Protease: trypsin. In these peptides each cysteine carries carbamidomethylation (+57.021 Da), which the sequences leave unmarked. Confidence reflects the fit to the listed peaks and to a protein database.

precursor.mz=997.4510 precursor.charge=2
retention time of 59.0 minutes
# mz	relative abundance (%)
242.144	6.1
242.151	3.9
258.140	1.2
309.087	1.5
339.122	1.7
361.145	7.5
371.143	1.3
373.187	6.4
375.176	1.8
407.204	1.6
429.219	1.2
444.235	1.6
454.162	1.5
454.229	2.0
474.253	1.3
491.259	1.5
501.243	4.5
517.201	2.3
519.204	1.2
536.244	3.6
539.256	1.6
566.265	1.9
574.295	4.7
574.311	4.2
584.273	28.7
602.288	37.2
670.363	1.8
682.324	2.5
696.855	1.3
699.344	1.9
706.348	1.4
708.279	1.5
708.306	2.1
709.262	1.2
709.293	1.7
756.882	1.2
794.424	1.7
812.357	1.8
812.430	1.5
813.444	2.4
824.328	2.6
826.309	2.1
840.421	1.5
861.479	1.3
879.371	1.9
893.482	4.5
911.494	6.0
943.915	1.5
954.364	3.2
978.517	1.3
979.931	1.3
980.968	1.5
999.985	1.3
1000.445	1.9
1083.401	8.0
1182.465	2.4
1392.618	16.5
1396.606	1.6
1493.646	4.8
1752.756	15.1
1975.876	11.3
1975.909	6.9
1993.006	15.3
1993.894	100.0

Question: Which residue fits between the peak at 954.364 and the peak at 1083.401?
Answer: The distance between the peaks is 129.037, which fits the residue mass of glutamate (E), 129.043.

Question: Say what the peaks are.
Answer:
407.204,y3
536.244,y4
708.306,y6
954.364,y8
1083.401,y9
1182.465,y10
1392.618,y12
1493.646,y13
1752.756,y15
242.151,b2
373.187,b3
501.243,b4
602.288,b5
699.344,b6
812.430,b7
911.494,b8
584.273,b5-H2O
682.324,b6-NH3
794.424,b7-H2O
893.482,b8-H2O
574.295,a5
1993.894,p

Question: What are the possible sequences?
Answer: IQMQTPLVEMDGDEMTR
Confidence: 99%
Also possible: n/a

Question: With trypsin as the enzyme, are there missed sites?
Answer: Missed sites: 0.

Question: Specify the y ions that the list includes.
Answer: y3, y4, y6, y8, y9, y10, y12, y13 and y15.

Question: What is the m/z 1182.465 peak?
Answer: m/z 1182.465, ion y10, the last 10 residues (VEMDGDEMTR), charge 1+.

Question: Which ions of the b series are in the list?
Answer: b2, b3, b4, b5, b6, b7 and b8.